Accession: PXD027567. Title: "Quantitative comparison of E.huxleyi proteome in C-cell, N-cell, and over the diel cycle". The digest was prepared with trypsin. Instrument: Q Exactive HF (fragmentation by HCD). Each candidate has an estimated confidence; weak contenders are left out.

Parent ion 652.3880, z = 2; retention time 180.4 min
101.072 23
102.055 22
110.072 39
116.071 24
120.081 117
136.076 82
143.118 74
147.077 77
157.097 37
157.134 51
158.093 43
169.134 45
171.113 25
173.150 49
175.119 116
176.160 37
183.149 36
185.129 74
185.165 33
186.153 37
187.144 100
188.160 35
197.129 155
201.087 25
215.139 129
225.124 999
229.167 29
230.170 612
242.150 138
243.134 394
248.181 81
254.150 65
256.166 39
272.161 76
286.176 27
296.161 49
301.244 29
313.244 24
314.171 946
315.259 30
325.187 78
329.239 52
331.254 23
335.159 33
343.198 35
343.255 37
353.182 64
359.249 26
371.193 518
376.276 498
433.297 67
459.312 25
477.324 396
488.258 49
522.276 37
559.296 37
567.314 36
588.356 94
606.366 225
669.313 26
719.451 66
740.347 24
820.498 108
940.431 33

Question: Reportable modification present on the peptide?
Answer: Yes, the peptide has acetylation on the N-terminus and a TMT 6/10/11-plex tag on K10.

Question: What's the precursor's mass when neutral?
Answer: M = (m/z − 1.00728) × 2 = 1302.761 Da.

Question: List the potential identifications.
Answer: (+42.01)-SLAGITLETK(+229.16)
Probability correct: 99%

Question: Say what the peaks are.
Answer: b2-H2O = 225.124, b3 = 314.171, tag ion = 230.170, b4 = 371.193, y1 = 376.276, y2 = 477.324, b2 = 243.134, y3 = 606.366, int. LAG = 242.150, a2 = 215.139, y5 = 820.498, y3-H2O = 588.356, int. GIT = 272.161, int. LA = 185.129, int. GI-CO = 143.118, y4 = 719.451, int. GIT-H2O = 254.150, b4-H2O = 353.182, int. LA-CO = 157.134, b3-H2O = 296.161, b6-H2O = 567.314, a4 = 343.198, a3 = 286.176, y1-NH3 = 359.249, y2-H2O = 459.312, int. GI = 171.113, a1 = 102.055

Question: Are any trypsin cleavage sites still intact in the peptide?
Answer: No missed cleavages.

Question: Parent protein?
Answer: Alkyl hydroperoxide reductase subunit C/ Thiol specific antioxidant domain-containing protein (EMIHUDRAFT_104940, R1DJ14), residues 2 to 11; it is shared, with other genes numbering 1.